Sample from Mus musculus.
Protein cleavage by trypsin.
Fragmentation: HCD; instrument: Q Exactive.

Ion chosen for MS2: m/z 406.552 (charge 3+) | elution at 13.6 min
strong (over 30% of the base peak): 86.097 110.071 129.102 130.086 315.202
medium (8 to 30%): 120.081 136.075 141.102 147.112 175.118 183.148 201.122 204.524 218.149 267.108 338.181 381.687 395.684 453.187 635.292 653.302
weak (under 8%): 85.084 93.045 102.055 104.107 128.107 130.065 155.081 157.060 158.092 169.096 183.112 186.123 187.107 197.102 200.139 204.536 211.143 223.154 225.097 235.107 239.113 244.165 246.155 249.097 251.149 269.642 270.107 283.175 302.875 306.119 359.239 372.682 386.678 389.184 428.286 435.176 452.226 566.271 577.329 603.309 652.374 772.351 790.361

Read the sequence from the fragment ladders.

The neutral mass of the precursor (m/z 406.552, 3+) is 1216.634 Da.

In the y series, reading runs from the C-terminus and begins at water plus a proton (19.018):
y1 147.112: +128.094 = K
y2 218.149: +71.037 = A
y3 315.202: +97.053 = P
y4 428.286: +113.084 = L/I
y6 652.374: +224.088 = a gap (could be H + S, in either order)
The whole peptide (MH+) lies 565.27 above the last y ion, matching a gap, left open

The b series goes from the N-terminus, and its starting value is a proton (1.007):
b2 267.108: +266.101 = a gap (could be E + H, in either order)
b3 453.187: +186.079 = W
b4 566.271: +113.084 = L/I
b5 653.302: +87.031 = S
b6 790.361: +137.059 = H

What the steps support is {266.101}WLSHLPAK; they leave the rest open. Any L could be I.

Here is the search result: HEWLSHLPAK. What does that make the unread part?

HE weighs 266.102, for the gap of 266.101.
Whole peptide: calculated 1216.635 Da, measured 1216.634.

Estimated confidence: 99%
Explained peaks: 86.097 = Imm-L/I | 102.055 = Imm-E | 110.071 = Imm-H | 129.102 = y1-H2O | 130.086 = y1-NH3 | 141.102 = int PA-CO | 147.112 = y1 | 169.096 = int PA | 183.148 = int LP-CO | 197.102 = int SH-CO | 200.139 = y2-H2O | 201.122 = y2-NH3 | 211.143 = int LP | 218.149 = y2 | 223.154 = int HL-CO | 225.097 = int SH | 239.113 = a2 | 249.097 = b2-H2O | 251.149 = int HL | 267.108 = b2 | 283.175 = y5²⁺ | 315.202 = y3 | 338.181 = int LSH | 386.678 = b6-H2O²⁺ | 395.684 = b6²⁺ | 428.286 = y4 | 435.176 = b3-H2O | 452.226 = b7²⁺ | 453.187 = b3 | 566.271 = b4 | 635.292 = b5-H2O | 652.374 = y6 | 653.302 = b5 | 772.351 = b6-H2O | 790.361 = b6